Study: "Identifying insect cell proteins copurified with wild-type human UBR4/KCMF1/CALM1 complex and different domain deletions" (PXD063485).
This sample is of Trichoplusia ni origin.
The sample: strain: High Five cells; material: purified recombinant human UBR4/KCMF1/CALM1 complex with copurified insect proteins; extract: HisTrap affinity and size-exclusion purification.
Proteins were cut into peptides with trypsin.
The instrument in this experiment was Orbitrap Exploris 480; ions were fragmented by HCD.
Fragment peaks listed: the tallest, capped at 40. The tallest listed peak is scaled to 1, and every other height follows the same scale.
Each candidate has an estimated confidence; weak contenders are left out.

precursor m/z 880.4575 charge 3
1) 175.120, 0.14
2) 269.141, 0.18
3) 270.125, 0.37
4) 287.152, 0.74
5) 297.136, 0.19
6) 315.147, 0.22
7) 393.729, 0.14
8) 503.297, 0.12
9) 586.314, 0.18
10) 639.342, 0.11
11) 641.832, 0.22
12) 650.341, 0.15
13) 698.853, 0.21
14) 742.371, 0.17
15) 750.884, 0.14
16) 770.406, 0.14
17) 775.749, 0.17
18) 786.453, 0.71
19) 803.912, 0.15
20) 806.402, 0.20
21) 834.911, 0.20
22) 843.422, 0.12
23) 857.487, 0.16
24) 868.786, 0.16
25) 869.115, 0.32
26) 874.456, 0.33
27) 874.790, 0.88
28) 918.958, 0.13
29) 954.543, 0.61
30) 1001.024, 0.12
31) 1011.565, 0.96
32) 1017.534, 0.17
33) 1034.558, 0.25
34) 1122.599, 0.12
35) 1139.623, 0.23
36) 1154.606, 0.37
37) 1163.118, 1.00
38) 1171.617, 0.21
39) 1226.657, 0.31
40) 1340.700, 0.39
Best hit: QWPARPGLQHQNSQGPAPSVTLNR [99%]
Mods: none; Formula: C114H179N39O34; Error: +1.1 ppm; Cleavages seen: 13 of 23; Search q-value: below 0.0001; Taxon: Trichoplusia ni; Observed mass: 2638.351 Da
Explained peaks:
* 175.120 = y1
* 503.297 = y4
* 786.453 = y7
* 393.729 = y7²⁺
* 857.487 = y8
* 954.543 = y9
* 1011.565 = y10
* 1139.623 = y11
* 1226.657 = y12
* 1340.700 = y13
* 1001.024 = y19²⁺
* 1163.118 = y22²⁺
* 775.749 = y22³⁺
* 315.147 = b2
* 639.342 = b5
* 1034.558 = b9
* 1171.617 = b10
* 586.314 = b10²⁺
* 650.341 = b11²⁺
* 750.884 = b13²⁺
* 843.422 = b15²⁺
* 1122.599 = y11-NH3
* 297.136 = b2-H2O
* 1017.534 = b9-NH3
* 641.832 = b11-NH3²⁺
* 698.853 = b12-NH3²⁺
* 742.371 = b13-NH3²⁺
* 806.402 = b14-NH3²⁺
* 834.911 = b15-NH3²⁺
* 918.958 = b17-NH3²⁺
* 287.152 = a2
* 874.456 = precursor-H2O³⁺
* 874.790 = precursor-NH3³⁺